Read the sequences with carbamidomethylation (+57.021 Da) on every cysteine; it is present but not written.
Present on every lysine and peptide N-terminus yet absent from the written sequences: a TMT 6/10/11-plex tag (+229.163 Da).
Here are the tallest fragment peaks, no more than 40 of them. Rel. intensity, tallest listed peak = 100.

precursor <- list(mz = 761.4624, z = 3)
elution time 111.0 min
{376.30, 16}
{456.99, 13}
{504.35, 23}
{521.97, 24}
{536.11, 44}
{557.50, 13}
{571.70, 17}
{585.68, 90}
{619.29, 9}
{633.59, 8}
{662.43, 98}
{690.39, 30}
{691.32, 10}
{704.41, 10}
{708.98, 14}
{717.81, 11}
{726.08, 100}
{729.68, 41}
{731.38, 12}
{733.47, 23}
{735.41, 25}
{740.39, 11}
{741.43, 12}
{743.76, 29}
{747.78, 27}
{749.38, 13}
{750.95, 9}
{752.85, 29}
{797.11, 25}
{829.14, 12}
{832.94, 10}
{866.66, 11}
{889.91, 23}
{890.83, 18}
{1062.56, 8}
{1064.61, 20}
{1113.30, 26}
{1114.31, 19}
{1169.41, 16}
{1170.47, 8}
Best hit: ESKGPIVPLNVADQK (confident, 99%)
Modified residues: only the fixed ones; Error: +1.7 ppm; Bond coverage: 8 of 14; Taxon: Homo sapiens; Precursor neutral mass: 2281.365 Da; Stretches of unproven order: E1-K3, G4-I6, P8-N10
Labelled peaks: {"y1": 376.30, "y2": 504.35, "b6++": 536.11, "y8++": 557.50, "b7++": 585.68, "y3": 619.29, "y4": 690.39, "y4 isotope": 691.32, "y12-H2O++": 731.38, "y12++": 740.39, "b10++": 747.78, "b11++": 797.11, "b12++": 832.94, "b13++": 889.91}

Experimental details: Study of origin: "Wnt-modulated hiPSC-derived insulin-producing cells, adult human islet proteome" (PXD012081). The analysed material came from Homo sapiens. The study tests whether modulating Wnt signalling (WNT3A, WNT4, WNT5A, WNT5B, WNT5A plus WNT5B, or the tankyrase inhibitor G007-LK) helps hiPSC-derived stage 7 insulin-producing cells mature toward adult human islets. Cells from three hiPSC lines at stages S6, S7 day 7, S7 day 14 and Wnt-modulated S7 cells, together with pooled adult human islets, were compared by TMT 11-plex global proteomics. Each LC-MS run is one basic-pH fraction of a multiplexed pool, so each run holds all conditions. Sample details: run type: fraction series; material: hiPSC-derived pancreatic endocrine cells and adult pancreatic islets (mixed in TMT pool); extract: basic pH reversed-phase peptide fraction. Cleavage enzyme: trypsin. Peptides were fragmented with CID and the spectra were recorded on Orbitrap Fusion. Low-resolution MS/MS; allow 0.5 m/z on fragment masses.